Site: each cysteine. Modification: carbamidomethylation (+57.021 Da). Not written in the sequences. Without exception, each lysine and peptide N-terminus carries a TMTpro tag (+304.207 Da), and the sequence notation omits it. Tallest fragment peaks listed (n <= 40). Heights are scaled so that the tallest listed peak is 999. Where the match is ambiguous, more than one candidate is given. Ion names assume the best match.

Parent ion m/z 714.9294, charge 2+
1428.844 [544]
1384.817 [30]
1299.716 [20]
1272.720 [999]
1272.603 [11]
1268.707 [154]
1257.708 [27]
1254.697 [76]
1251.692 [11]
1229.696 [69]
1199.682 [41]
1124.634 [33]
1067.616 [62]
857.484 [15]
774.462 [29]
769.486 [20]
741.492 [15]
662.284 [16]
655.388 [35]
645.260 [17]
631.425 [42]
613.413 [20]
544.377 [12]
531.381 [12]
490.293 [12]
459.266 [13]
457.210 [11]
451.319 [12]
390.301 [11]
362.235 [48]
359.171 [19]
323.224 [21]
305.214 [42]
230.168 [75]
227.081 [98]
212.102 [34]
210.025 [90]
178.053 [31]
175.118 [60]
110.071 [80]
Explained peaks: 175.118 -> y1+ +R, 459.266 -> y5+, 655.388 -> y7+ +PV, 857.484 -> y9+ +TT, 1067.616 -> y11+ +PL, 362.235 -> b1+ +G, 774.462 -> b5+, 544.377 -> a3+, 1428.844 -> p+, 305.214 -> tag ion
Ranked matches:
1) GPLTTPVGGGIR (probable, 90%)
Modified residues: only the fixed ones
Elemental formula: C57[13C]7H110N16[15N]2O18
Error: +1.5 ppm
Share of listed intensity explained: 29%
Cleavages seen: 5 of 11
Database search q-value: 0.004
Measured neutral mass: 1427.844 Da

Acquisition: The proteins underwent trypsin digestion. Recorded on Orbitrap Exploris 480. Charge deconvolution was applied to those fragments whose charge was readable.